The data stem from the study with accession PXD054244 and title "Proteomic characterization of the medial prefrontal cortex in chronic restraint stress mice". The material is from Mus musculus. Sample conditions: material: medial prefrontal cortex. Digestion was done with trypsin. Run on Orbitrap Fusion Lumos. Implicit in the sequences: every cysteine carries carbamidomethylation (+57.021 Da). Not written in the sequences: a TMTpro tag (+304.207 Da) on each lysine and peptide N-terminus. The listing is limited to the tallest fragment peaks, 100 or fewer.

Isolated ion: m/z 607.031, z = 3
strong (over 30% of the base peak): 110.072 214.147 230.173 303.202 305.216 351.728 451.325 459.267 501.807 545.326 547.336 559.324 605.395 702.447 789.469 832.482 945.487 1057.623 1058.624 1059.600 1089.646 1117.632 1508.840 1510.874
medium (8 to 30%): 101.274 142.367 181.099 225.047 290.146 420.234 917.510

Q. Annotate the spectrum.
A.
- y1+, 451.325
- y3+, 605.395
- y3++, 303.202
- y4+, 702.447
- y4++, 351.728
- b1+, 420.234
- b4+, 789.469
- b5+, 917.510
- b5++, 459.267
- b7+, 1117.632
- b7++, 559.324
- tag ion, 305.216

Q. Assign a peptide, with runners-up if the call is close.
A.
#1 DRVNQLSPPGK: 99%

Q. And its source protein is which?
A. BMP/retinoic acid-inducible neural-specific protein 2 (Brinp2, Q6DFY8), residues 725 to 735.

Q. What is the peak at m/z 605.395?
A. It is y3+ at m/z 605.395: the last 3 residues (PGK), charge 1+.

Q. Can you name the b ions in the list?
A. b1, b4, b5 and b7.

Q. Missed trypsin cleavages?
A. 1 left uncut: after R2.